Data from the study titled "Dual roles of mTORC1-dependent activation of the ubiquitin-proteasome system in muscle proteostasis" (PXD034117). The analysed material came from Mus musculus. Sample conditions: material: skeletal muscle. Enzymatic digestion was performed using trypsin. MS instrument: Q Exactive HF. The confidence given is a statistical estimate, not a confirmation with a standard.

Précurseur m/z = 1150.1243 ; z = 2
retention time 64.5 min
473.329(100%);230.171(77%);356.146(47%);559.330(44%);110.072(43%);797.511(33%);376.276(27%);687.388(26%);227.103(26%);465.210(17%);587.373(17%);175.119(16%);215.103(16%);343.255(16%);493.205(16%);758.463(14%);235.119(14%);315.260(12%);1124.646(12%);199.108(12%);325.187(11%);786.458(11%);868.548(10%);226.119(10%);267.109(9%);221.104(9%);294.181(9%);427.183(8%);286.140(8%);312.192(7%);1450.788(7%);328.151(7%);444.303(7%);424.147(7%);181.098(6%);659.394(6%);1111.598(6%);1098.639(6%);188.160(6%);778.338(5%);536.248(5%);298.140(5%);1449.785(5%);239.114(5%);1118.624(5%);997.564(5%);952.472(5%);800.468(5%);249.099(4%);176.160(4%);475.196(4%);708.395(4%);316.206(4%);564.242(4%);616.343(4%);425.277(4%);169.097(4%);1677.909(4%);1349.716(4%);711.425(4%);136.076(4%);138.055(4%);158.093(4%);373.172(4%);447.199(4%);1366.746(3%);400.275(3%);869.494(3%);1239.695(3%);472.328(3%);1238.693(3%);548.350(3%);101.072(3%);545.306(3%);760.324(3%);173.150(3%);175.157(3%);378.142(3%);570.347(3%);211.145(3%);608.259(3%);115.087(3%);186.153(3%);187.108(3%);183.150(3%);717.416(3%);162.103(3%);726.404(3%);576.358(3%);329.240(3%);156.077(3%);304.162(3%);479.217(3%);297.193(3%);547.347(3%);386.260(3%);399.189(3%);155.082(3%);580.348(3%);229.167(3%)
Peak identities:
101.072 → imm. Q
158.093 → y1-NH3
175.119 → y1
230.171 → whole tag
304.162 → y2
315.260 → a1
343.255 → b1
444.303 → b2
545.306 → y4
559.330 → b3
616.343 → y5
659.394 → a4
687.388 → b4
758.463 → a5
786.458 → b5
800.468 → y7
869.494 → b6-CH4SO
1111.598 → b8-CH4SO
1124.646 → y10
1238.693 → y11
1239.695 → y11 13C
1349.716 → y12-NH3
1366.746 → y12
1449.785 → y13-CH4SO
1450.788 → y13-CH4SO 13C
Suggested sequence: [TMT6plex]-LTDQVM[Oxidation]QNPQVLAALQER
Chance of being right: 0.99
Could also be: -
Theoretical neutral mass: 2298.2205 Da
Mass error: +5.9 ppm
Explained intensity: 31%
Backbone bonds with an ion: 13 of 17
Species: Mus musculus
Order not shown by the fragments: P9-V11, L12-A13, L15-Q16